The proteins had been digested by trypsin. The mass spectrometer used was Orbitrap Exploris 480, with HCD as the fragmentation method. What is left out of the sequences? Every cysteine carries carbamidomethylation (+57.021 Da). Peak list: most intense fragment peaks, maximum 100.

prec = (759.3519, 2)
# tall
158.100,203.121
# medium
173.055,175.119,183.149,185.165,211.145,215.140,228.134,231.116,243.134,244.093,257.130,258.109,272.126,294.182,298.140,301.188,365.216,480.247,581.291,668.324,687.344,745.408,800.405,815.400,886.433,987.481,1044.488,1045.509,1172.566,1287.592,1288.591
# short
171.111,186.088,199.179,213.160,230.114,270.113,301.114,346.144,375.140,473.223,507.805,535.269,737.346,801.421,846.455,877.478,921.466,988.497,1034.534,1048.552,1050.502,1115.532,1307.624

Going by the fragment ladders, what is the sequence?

The 2+ precursor ion, m/z 759.3519, has neutral mass 1516.689 Da.

In the y series, reading runs from the C-terminus and begins at water plus a proton (19.018):
y2 294.182: +275.164 = perhaps F + K (order unknown)
y3 365.216: +71.034 = A
y4 480.247: +115.031 = D
y5 581.291: +101.044 = T
y6 668.324: +87.033 = S
y7 815.400: +147.076 = F
y8 886.433: +71.033 = A
y9 987.481: +101.048 = T
y10 1044.488: +57.007 = G
y11 1115.532: +71.044 = A
y12 1172.566: +57.034 = G
y13 1287.592: +115.026 = D
Last y -> MH+ (whole peptide): 230.10 = perhaps E + T, or M + V (order unknown)

b series, reading in from the N-terminus, initial value a proton (1.007):
b2 231.116: +230.109 = perhaps E + T, or M + V (order unknown)
b3 346.144: +115.028 = D

Result: (230.109 Da)DGAGTAFSTDA(275.164 Da), incomplete where a mass is shown.

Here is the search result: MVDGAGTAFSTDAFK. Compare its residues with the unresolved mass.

230.109 Da is MV, whose residues add up to 230.109.
275.164 Da is FK, whose residues add up to 275.163.
The whole peptide comes to 1516.687 Da, against 1516.689 measured.

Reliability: almost certain
Identified fragments:
173.055	DG internal
186.088	GAG internal
203.121	a2
230.114	AGT internal
231.116	b2
244.093	DGA internal
272.126	VDG internal
294.182	y2
301.114	DGAG internal
346.144	b3
365.216	y3
480.247	y4
581.291	y5
668.324	y6
815.400	y7
886.433	y8
987.481	y9
1044.488	y10
1115.532	y11
1172.566	y12
1287.592	y13
1288.591	y13 13C